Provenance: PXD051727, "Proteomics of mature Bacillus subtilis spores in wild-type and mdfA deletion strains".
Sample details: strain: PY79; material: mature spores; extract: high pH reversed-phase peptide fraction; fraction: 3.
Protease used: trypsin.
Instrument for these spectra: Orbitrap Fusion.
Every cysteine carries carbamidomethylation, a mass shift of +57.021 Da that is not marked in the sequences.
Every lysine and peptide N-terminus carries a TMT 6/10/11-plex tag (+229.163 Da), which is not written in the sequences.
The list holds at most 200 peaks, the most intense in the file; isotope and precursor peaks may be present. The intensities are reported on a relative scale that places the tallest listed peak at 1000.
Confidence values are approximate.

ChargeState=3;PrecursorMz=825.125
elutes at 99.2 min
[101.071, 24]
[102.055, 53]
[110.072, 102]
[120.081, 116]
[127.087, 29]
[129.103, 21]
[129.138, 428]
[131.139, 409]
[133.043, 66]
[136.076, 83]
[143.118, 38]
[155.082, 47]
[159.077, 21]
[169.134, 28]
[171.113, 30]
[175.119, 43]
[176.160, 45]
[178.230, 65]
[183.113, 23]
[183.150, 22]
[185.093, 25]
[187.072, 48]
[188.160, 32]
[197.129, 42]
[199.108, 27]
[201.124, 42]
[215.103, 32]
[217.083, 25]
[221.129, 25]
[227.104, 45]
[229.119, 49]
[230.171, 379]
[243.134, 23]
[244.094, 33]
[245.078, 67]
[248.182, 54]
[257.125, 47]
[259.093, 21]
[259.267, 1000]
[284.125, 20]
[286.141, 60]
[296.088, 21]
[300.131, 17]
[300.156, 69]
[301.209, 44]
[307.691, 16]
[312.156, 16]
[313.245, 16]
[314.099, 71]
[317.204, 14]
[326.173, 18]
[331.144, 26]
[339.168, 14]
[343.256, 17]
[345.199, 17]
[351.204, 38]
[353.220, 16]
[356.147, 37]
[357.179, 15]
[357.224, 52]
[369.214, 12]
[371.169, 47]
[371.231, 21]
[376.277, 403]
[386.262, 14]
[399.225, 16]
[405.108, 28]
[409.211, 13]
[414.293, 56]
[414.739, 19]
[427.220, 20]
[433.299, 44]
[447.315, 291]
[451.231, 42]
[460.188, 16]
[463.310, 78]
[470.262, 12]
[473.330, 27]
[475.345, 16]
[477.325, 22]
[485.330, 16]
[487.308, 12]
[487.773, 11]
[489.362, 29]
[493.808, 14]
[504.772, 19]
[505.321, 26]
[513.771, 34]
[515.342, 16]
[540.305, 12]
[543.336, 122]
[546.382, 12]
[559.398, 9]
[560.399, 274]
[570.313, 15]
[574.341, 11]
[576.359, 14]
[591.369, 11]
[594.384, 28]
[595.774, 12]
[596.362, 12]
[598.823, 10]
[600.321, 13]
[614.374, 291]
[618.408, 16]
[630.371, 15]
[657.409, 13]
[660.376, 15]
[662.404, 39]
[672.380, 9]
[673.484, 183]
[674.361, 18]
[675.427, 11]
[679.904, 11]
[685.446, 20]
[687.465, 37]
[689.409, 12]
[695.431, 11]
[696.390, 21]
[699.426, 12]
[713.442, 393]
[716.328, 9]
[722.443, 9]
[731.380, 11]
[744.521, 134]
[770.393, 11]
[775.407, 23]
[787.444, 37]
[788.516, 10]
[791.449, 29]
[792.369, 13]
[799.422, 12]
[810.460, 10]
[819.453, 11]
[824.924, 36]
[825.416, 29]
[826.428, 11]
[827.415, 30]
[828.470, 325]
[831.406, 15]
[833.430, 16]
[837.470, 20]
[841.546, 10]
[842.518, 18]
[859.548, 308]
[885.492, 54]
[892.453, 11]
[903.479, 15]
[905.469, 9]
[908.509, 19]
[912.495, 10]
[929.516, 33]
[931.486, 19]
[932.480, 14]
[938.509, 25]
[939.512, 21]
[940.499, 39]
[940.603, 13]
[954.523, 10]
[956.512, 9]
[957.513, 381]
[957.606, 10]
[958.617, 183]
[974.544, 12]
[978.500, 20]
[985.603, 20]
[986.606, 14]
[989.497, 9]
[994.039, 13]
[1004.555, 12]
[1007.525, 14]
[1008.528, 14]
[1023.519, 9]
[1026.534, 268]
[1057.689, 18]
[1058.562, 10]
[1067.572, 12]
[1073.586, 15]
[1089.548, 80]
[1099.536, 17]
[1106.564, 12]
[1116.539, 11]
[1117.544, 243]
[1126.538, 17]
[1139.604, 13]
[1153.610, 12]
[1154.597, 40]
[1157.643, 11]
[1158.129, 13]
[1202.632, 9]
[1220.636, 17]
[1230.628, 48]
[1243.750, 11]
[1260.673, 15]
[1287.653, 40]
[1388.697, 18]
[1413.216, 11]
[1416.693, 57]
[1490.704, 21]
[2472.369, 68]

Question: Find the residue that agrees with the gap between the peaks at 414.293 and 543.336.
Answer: A residue mass of 129.043, that of glutamate (E), matches the observed gap of 129.043.

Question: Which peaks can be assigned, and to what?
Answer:
376.277,y1 +K
447.315,y2 +A
560.399,y3 +L
673.484,y4 +I
744.521,y5 +A
859.548,y6 +D
958.617,y7 +V
1057.689,y8 +V
1243.750,y10 +GE
301.209,b1 +A
414.293,b2 +I
543.336,b3 +E
614.374,b4 +A
713.442,b5 +V
828.470,b6 +D
957.513,b7 +E
1117.544,b8 +C
1230.628,b9 +L
1287.653,b10 +G
1416.693,b11 +E
841.546,y6-H2O
842.518,y6-NH3
940.603,y7-H2O
596.362,b4-H2O
695.431,b5-H2O
810.460,b6-H2O
1099.536,b8-H2O
515.342,a3
685.446,a5
929.516,a7
1089.548,a8
1202.632,a9
1388.697,a11
819.453,prec-NH3+++
143.118,internal AV-CO
159.077,internal GE-CO
171.113,internal AV
187.072,internal GE
201.124,internal EV-CO
215.103,internal VD
217.083,internal DE-CO
229.119,internal EV
243.134,internal IE
245.078,internal DE
286.141,internal AVD
300.156,internal EAV
331.144,internal CLG
399.225,internal LGEV
405.108,internal DEC
460.188,internal ECLG
102.055,imm E
133.043,imm C(cam)
230.171,whole tag
129.138,tag reporter
131.139,tag reporter

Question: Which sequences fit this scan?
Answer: AIEAVDECLGEVVDAILAK
Probability correct: 99%
Competing matches: none in contention

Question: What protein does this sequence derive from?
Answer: 2,3-bisphosphoglycerate-independent phosphoglycerate mutase (gpmI, P39773), residues 417 to 435.